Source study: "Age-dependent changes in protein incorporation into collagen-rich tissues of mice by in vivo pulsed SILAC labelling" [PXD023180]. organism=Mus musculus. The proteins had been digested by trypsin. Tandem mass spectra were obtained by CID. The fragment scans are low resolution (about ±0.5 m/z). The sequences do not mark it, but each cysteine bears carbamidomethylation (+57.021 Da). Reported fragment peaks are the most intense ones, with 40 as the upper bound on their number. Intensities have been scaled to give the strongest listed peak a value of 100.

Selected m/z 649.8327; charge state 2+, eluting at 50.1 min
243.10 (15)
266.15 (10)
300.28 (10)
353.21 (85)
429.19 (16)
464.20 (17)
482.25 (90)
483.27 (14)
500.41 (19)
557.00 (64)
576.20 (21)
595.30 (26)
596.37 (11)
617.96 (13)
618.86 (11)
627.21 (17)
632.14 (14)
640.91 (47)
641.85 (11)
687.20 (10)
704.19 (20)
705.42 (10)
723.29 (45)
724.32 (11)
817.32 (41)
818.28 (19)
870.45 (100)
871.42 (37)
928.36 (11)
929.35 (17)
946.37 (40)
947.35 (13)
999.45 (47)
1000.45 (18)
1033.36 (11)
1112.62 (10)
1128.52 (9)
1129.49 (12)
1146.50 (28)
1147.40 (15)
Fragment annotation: {"266.15": "y2", "353.21": "y3", "429.19": "b4", "464.20": "y4-H2O", "482.25": "y4", "483.27": "y4 isotope", "500.41": "y8 2+", "557.00": "y9 2+", "576.20": "b5", "595.30": "y5", "596.37": "y5 isotope", "640.91": "parent-H2O 2+", "687.20": "b6-NH3", "704.19": "b6", "723.29": "y6", "724.32": "y6 isotope", "817.32": "b7", "818.28": "b7 isotope", "870.45": "y7", "871.42": "y7 isotope", "928.36": "b8-H2O", "929.35": "b8-NH3", "946.37": "b8", "947.35": "b8 isotope", "999.45": "y8", "1000.45": "y8 isotope", "1033.36": "b9", "1112.62": "y9", "1128.52": "b10-H2O", "1129.49": "b10-NH3", "1146.50": "b10", "1147.40": "b10 isotope"}
Peptide matches:
  ADLEM(ox)QIESLK(+6) (0.99)
Mods: oxidation on M5 and a heavy SILAC label on K11
Monoisotopic mass: 1297.6531 Da
Error: -1.7 ppm
Share of listed intensity explained: 90%
Bond coverage: 9 of 10
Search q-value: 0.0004
Neutral mass: 1297.651 Da
Residues the ladder does not order: A1-D2